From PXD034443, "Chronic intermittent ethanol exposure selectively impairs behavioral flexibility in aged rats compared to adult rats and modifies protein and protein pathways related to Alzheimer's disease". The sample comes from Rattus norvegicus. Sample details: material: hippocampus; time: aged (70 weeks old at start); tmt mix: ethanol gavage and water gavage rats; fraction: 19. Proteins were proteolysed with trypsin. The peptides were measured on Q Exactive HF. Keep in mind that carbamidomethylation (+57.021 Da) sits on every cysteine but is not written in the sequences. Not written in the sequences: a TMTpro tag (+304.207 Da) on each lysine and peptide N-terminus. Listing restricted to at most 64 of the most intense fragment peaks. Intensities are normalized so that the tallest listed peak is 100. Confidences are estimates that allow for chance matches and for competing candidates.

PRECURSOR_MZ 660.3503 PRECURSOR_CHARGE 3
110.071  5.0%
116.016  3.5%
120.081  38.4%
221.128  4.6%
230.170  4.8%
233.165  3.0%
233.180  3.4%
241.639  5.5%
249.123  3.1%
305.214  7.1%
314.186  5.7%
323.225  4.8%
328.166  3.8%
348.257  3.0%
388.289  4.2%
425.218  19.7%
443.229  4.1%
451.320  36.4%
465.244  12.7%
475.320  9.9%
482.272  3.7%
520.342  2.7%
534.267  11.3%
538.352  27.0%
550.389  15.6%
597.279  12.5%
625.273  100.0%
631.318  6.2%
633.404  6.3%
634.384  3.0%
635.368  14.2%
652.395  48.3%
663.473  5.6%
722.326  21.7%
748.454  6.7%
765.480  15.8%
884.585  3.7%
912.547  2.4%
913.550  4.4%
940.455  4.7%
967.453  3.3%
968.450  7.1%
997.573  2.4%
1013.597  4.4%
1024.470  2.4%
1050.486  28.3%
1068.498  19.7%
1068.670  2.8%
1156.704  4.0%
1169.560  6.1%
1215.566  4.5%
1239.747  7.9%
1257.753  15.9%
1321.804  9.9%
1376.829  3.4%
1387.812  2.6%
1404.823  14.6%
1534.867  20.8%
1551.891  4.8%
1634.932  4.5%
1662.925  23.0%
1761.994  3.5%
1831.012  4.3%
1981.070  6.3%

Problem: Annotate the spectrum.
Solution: 451.320 -> y1 +K, 538.352 -> y2 +S, 652.395 -> y3 +N, 765.480 -> y4 +L, 912.547 -> y5 +F, 1013.597 -> y6 +T, 465.244 -> b1 +C, 625.273 -> b2 +C, 722.326 -> b3 +P, 520.342 -> y2-H2O, 634.384 -> y3-H2O, 635.368 -> y3-NH3, 748.454 -> y4-NH3, 597.279 -> a2, 221.128 -> internal FT-CO, 249.123 -> internal FT, 443.229 -> internal PPFT, 120.081 -> F immonium, 305.214 -> cleaved tag

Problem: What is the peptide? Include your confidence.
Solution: CCPPFTFLNSK
P(correct): 0.99

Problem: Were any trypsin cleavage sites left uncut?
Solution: Zero missed sites.

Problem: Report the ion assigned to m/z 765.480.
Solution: m/z 765.480 represents y4, namely the last 4 residues (LNSK), charge 1+.

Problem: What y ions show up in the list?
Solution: y1, y2, y3, y4, y5 and y6.

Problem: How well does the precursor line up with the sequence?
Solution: The error is -0.6 ppm, given a calculated m/z of 660.3507.